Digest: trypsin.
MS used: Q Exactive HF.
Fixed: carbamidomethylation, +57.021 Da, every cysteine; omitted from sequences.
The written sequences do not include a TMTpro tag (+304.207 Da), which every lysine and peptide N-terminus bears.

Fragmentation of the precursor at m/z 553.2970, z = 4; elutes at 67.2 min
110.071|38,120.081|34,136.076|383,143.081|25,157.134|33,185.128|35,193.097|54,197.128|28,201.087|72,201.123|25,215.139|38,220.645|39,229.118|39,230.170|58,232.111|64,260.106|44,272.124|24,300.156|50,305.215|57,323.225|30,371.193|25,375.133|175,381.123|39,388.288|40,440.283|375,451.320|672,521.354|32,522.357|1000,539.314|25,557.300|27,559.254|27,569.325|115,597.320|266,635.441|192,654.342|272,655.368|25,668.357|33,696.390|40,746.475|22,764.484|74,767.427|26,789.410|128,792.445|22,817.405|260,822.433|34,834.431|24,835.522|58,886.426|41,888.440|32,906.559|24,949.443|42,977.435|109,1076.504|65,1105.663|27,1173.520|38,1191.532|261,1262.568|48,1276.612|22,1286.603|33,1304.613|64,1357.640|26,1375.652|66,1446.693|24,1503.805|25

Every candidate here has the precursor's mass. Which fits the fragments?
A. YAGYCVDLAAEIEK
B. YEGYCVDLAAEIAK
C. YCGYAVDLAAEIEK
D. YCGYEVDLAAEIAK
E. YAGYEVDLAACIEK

Answer: B (YEGYCVDLAAEIAK). For the b and y ions, the match counts are 2 for A, 15 for B, 1 for C, 12 for D and 3 for E.

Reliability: near certain
Labelled peaks: 136.076 (imm(Y)), 143.081 (int AA), 157.134 (int LA-CO), 185.128 (int LA), 201.087 (int AE), 201.123 (int DL-CO), 229.118 (int DL), 232.111 (int CV-CO), 260.106 (int CV), 272.124 (int AAE), 300.156 (int DLA), 305.215 (whole tag), 371.193 (int DLAA), 375.133 (int CVD), 381.123 (int GYC), 440.283 (a1), 451.320 (y1), 522.357 (y2), 569.325 (a2), 597.320 (b2), 635.441 (y3), 654.342 (b3), 746.475 (y4-H2O), 764.484 (y4), 789.410 (a4), 817.405 (b4), 835.522 (y5), 906.559 (y6), 949.443 (a5), 977.435 (b5), 1076.504 (b6), 1173.520 (b7-H2O), 1191.532 (b7), 1286.603 (b8-H2O), 1304.613 (b8), 1357.640 (b9-H2O), 1375.652 (b9), 1446.693 (b10)